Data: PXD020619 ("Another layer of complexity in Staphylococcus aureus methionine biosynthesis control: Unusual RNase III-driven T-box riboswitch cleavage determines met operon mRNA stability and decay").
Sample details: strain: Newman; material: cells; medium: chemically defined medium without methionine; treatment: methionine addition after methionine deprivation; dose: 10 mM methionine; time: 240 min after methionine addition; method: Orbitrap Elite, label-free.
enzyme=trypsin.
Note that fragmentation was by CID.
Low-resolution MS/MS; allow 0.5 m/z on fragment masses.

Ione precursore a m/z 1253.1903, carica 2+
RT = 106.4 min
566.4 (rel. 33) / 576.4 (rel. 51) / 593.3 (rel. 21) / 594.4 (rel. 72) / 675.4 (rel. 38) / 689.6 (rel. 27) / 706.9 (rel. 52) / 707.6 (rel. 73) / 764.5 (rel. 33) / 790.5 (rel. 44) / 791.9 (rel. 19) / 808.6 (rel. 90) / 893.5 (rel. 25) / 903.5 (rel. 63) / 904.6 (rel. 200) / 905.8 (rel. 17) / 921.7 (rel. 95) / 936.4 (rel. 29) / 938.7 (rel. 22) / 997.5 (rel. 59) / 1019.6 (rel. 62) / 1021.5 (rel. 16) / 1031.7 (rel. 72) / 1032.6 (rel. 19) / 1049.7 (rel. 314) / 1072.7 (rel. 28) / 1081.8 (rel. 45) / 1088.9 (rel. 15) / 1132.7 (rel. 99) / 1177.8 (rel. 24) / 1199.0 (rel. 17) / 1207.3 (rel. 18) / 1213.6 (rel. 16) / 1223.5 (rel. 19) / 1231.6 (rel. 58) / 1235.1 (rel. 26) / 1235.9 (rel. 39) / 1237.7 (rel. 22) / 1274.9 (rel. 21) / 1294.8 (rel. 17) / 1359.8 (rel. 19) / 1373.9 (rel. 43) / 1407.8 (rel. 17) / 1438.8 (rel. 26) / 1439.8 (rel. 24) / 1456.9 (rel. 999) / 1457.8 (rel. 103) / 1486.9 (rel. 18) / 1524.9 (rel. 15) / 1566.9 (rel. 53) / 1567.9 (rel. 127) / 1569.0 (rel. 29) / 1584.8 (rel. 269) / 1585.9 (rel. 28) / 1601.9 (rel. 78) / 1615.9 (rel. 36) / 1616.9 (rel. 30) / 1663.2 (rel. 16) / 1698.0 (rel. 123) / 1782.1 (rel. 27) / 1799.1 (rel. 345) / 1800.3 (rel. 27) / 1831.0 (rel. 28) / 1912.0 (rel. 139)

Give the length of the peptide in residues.
22 residues long.

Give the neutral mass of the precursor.
2504.366 Da, which is the difference m/z − 1.00728 multiplied by 2.

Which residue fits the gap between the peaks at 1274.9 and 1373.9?
Between the peaks lies a gap of 99.0, matching valine (V), for which the residue mass is 99.1.

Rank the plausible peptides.
TIELHITLQPQVLDTQGQTLTR
Match probability: 0.99

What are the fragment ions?
566.4,a5
576.4,b5-H2O
594.4,b5
675.4,y6
689.6,b6-H2O
707.6,b6
790.5,b7-H2O
808.6,b7
893.5,a8
903.5,b8-H2O
904.6,y8
905.8,y8 isotope
921.7,b8
1019.6,y9
1031.7,b9-H2O
1049.7,b9
1081.8,y19^2
1132.7,y10
1231.6,y11
1274.9,b11
1373.9,b12
1438.8,y13-H2O
1456.9,y13
1457.8,y13 isotope
1486.9,b13
1566.9,y14-H2O
1567.9,y14-NH3
1569.0,y14-NH3 isotope
1584.8,y14
1585.9,y14 isotope
1601.9,b14
1698.0,y15
1782.1,y16-NH3
1799.1,y16
1800.3,y16 isotope
1831.0,b16
1912.0,y17